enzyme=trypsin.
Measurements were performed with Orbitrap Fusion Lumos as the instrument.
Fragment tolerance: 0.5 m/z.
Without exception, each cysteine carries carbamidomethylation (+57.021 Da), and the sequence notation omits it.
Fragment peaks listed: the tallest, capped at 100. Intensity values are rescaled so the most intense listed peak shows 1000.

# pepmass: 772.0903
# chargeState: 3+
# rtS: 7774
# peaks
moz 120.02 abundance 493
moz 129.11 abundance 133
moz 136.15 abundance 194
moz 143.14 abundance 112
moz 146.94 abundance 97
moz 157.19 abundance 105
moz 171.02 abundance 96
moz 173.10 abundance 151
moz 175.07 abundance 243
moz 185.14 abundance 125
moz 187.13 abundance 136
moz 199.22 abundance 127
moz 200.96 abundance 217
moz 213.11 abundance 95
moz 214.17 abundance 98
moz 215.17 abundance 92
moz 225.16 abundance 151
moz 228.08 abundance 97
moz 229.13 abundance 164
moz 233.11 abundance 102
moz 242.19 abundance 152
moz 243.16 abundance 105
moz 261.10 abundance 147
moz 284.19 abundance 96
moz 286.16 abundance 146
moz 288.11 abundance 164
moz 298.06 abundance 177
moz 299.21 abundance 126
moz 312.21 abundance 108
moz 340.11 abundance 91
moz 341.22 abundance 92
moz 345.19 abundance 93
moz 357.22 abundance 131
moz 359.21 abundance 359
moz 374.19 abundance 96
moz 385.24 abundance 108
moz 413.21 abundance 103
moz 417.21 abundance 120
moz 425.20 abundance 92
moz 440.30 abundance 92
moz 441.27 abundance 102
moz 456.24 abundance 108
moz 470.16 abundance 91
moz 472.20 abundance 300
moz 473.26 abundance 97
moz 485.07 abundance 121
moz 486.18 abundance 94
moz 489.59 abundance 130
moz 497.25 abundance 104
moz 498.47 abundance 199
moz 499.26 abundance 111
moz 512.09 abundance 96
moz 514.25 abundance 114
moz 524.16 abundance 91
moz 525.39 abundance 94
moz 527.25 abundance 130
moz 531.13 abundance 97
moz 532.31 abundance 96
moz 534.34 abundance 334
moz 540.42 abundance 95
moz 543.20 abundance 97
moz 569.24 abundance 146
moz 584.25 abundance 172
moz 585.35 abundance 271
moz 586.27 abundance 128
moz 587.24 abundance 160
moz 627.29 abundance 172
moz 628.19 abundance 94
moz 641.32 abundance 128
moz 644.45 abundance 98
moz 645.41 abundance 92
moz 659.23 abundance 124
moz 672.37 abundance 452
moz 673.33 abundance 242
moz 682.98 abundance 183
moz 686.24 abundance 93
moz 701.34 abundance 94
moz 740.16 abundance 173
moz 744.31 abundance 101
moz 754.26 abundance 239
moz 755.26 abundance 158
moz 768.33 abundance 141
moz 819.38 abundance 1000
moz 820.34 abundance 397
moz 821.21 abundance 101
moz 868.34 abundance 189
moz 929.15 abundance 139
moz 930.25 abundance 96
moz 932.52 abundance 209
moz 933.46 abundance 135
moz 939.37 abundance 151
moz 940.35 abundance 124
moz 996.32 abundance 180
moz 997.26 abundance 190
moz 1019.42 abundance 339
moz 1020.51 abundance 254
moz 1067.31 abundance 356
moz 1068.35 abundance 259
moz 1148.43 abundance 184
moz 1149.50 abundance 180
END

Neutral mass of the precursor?
Taking the proton mass 1.00728 off the m/z and then multiplying by 3 gives 2313.249 Da.

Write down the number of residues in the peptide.
23 residues in total.

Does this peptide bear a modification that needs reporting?
No, there is none to report.

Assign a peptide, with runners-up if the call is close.
SMTGHLLGAAGAVESIFSILALR
Match probability: 99%

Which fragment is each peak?
- 120.02: immonium F
- 175.07: y1
- 200.96: b2-H2O
- 288.11: y2
- 359.21: y3
- 470.16: b10²⁺
- 472.20: y4
- 473.26: y4 M+1
- 534.34: b12²⁺
- 585.35: y5
- 586.27: y5 M+1
- 627.29: b6
- 628.19: b6 M+1
- 672.37: y6
- 673.33: y6 M+1
- 819.38: y7
- 820.34: y7 M+1
- 868.34: b9
- 932.52: y8
- 933.46: y8 M+1
- 939.37: b10
- 996.32: b11
- 1019.42: y9
- 1020.51: y9 M+1
- 1067.31: b12
- 1068.35: b12 M+1

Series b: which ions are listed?
b6, b9, b10, b11 and b12.

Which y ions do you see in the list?
y1, y2, y3, y4, y5, y6, y7, y8 and y9.

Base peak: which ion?
That's y7 at m/z 819.38, in other words the last 7 residues (FSILALR), charge 1+.